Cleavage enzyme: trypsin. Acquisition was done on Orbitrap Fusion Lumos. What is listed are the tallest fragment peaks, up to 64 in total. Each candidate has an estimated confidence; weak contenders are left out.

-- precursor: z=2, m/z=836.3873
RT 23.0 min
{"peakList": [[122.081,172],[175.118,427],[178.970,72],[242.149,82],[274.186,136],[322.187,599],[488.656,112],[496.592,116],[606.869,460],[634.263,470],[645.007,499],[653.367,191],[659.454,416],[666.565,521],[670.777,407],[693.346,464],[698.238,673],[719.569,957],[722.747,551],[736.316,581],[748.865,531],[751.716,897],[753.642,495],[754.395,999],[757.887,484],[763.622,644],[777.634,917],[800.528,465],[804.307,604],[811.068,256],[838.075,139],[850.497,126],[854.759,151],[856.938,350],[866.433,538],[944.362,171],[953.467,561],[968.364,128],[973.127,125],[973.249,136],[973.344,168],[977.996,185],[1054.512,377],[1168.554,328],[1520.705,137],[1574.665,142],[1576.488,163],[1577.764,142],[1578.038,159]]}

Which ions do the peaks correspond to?
175.118 y1, 322.187 y2, 866.433 y8, 953.467 y9, 1054.512 y10, 1168.554 y11, 242.149 b2

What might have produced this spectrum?
LQDM(+15.99)NTSGTLSADFR
Chance of being right: 99%

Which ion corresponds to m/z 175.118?
m/z 175.118 represents y1, namely the last residue (R), charge 1+.

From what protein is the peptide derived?
Dynein heavy chain (SS50377_18281, V6LE55), residues 4065 to 4079.

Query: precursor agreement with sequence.
From the calculated m/z, 836.3858, an error of +1.8 ppm follows.